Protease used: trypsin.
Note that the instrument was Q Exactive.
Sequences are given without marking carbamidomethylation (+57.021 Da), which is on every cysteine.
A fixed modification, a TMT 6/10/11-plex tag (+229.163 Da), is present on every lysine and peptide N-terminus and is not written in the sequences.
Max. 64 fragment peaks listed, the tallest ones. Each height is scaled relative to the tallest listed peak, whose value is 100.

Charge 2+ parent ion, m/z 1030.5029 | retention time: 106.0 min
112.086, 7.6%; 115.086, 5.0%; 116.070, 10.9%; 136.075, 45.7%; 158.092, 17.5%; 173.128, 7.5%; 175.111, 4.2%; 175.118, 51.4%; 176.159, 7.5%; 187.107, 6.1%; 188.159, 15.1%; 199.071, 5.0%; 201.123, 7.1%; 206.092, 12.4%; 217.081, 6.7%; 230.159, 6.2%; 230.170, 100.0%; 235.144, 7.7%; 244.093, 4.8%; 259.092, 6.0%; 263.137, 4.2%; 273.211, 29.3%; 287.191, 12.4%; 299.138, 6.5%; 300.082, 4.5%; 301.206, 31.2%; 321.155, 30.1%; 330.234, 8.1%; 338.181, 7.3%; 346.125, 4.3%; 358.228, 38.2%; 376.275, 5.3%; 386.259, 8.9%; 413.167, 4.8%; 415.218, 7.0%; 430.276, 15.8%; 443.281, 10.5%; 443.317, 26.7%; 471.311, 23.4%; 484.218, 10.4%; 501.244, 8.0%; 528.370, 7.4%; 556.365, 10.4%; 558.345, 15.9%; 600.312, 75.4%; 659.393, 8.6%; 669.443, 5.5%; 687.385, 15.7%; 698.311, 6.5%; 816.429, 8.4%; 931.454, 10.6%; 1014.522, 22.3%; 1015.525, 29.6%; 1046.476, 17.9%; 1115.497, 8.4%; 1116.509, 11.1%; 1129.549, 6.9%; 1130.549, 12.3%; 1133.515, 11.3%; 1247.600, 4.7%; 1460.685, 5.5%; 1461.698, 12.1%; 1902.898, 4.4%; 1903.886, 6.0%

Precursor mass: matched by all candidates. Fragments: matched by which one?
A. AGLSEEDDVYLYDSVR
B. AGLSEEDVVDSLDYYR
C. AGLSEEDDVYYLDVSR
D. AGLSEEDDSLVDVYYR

Select D (AGLSEEDDSLVDVYYR). Matched b and y ions: 11 for A, 11 for B, 11 for C and 16 for D.

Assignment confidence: almost certain, 99%
Fragment assignments: y1 (175.118) | y2 (338.181) | y3 (501.244) | y4 (600.312) | y8 (1014.522) | y9 (1129.549) | b1 (301.206) | b2 (358.228) | b3 (471.311) | b4 (558.345) | b5 (687.385) | b6 (816.429) | b7 (931.454) | b8 (1046.476) | b9 (1133.515) | b12 (1460.685) | y1-NH3 (158.092) | y2-NH3 (321.155) | y3-NH3 (484.218) | y5-NH3 (698.311) | b9-H2O (1115.497) | a1 (273.211) | a2 (330.234) | a3 (443.317) | a5 (659.393) | int(LS-CO) (173.128) | int(SE-H2O) (199.071) | int(LS) (201.123) | int(SE) (217.081) | int(VY-CO) (235.144) | int(EE) (259.092) | int(VY) (263.137) | int(SEE) (346.125) | int(DSLV) (415.218) | imm R-NH3 (112.086) | imm Y (136.075) | intact tag (230.170) | b9-H2O iso1 (1116.509)
Likely co-fragmented peptide: GVGIISEGNETVEDIAAR, 2+, precursor 1030.05. Ions: b2 (386.259) | y4 (430.276) | b3 (443.281) | b4 (556.365) | b5 (669.443)